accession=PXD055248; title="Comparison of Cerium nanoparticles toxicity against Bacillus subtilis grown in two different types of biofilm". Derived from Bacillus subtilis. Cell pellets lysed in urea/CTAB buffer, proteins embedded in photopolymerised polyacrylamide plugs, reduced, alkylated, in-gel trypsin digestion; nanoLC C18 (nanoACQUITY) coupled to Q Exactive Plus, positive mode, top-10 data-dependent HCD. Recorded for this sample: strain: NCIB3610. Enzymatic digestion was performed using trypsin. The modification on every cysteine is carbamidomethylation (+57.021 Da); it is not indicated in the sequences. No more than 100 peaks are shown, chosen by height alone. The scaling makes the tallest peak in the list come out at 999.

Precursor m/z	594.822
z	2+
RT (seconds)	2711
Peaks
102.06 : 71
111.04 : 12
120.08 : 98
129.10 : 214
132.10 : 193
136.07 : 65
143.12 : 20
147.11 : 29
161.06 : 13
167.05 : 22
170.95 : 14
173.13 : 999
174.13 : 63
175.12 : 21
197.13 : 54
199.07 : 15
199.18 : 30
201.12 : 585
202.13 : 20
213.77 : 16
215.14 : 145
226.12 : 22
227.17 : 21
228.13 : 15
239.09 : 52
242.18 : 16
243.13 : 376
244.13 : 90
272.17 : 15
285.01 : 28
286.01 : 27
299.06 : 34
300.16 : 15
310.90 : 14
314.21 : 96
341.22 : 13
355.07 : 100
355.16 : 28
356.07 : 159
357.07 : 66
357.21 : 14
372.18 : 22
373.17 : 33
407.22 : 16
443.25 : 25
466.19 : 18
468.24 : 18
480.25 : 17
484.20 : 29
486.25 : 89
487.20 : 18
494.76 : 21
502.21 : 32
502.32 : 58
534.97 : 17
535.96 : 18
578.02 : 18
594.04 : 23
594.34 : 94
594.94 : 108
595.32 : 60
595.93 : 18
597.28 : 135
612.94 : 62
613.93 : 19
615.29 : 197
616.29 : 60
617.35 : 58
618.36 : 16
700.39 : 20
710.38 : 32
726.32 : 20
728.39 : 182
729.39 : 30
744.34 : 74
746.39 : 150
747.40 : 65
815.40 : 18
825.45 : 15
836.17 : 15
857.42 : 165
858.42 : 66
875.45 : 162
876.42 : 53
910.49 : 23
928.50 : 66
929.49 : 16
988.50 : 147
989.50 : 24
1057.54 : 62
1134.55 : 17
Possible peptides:
- SLLEEDKIEL, 99%
Modifications: none
Formula: C52H89N11O20
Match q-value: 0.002
Protein match: Phosphoglycerate kinase (pgk, P40924)
Protein positions: 236-245
Species: Bacillus subtilis
Observed mass: 1187.629 Da
Termini: one end was not made by the enzyme
Order taken from the database: S1-L2
Assigned peaks: 102.06 -> imm E | 132.10 -> y(1) | 173.13 -> a(2) | 174.13 -> a(2) isotope | 199.18 -> int(LL-28) | 201.12 -> b(2) | 202.13 -> b(2) isotope | 227.17 -> int(LL) | 242.18 -> int(KI) | 243.13 -> y(2)-18 | 244.13 -> int(DK) | 314.21 -> b(3) | 355.16 -> int(EDK-18) | 357.21 -> int(DKI) | 372.18 -> int(LEE) | 373.17 -> int(EDK) | 443.25 -> b(4) | 486.25 -> y(8)-17(2+) | 494.76 -> y(8)(2+) | 502.21 -> int(EEDK) | 502.32 -> y(4) | 617.35 -> y(5) | 618.36 -> y(5) isotope | 728.39 -> y(6)-18 | 729.39 -> y(6)-18 isotope | 746.39 -> y(6) | 747.40 -> y(6) isotope | 815.40 -> b(7) | 857.42 -> y(7)-18 | 858.42 -> y(7)-18 isotope | 875.45 -> y(7) | 910.49 -> b(8)-18 | 928.50 -> b(8) | 988.50 -> y(8) | 989.50 -> y(8) isotope | 1057.54 -> b(9)